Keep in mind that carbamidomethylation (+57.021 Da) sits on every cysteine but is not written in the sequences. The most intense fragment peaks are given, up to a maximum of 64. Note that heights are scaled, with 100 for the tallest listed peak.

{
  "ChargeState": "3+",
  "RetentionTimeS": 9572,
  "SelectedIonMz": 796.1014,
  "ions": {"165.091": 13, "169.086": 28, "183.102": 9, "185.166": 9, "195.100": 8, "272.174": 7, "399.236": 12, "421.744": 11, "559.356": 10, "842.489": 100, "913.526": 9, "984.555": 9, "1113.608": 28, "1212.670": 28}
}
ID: LVWLGSSFGNIVEAAPWVSVVR [very likely]
Monoisotopic mass: 2385.2845 Da; Mass error: -0.9 ppm; Explained intensity: 77%; Cleavages seen: 7 of 21; Protein match: Pherophorin domain-containing protein (CHLRE_16g693300v5, A0A2K3CSG0); Taxon: Chlamydomonas reinhardtii; Stretches of unproven order: L1-W3, L4-I11, P16-W17, V18-R22
Fragment matches: 185.17: a2; 399.24: b3; 421.74: y7++; 559.36: y5; 842.49: y7; 913.53: y8; 984.56: y9; 1113.61: y10; 1212.67: y11

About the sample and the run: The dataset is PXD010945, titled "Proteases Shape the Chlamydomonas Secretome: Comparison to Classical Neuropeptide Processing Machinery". The biological material was derived from Chlamydomonas reinhardtii. Experimental condition: material: soluble secretome of mating gametes; extract: SDS-PAGE gel slice, tryptic digest. Proteins were digested with trypsin. What were the spectra measured on? Orbitrap Fusion.